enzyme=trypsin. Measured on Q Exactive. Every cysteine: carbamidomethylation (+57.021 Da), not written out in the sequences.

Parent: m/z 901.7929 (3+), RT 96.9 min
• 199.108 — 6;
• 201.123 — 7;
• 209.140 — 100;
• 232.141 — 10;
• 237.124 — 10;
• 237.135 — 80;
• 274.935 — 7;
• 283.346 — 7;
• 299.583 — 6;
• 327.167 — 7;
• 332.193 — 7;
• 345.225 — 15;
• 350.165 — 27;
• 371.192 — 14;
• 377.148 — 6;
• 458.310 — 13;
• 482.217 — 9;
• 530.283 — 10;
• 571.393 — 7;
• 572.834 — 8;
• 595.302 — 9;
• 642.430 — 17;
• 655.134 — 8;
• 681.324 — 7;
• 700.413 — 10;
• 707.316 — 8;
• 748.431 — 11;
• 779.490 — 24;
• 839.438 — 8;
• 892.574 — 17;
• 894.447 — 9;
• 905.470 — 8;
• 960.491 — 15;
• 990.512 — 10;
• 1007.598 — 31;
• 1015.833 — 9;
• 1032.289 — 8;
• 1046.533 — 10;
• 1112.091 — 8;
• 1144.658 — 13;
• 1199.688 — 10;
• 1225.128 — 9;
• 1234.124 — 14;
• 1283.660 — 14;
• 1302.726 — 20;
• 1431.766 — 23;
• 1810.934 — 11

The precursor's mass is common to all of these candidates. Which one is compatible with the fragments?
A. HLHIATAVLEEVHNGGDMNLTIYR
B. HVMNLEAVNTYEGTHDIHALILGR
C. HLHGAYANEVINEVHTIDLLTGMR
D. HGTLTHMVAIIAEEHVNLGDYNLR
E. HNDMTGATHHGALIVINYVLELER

B (HVMNLEAVNTYEGTHDIHALILGR). Matches among the b and y ions: 1 for A, 20 for B, 1 for C, 1 for D and 1 for E.

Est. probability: 0.99
Fragment assignments: 209.140 a2; 232.141 y2; 237.135 b2; 345.225 y3; 350.165 b3-H2O; 458.310 y4; 482.217 b4; 571.393 y5; 572.834 y10++; 595.302 b5; 642.430 y6; 707.316 b6-NH3; 779.490 y7; 839.438 y15-H2O++; 892.574 y8; 894.447 b8; 905.470 y16++; 990.512 y18++; 1007.598 y9; 1046.533 y19-NH3++; 1144.658 y10; 1225.128 y22-H2O++; 1234.124 y22++; 1283.660 y23++; 1302.726 y12; 1431.766 y13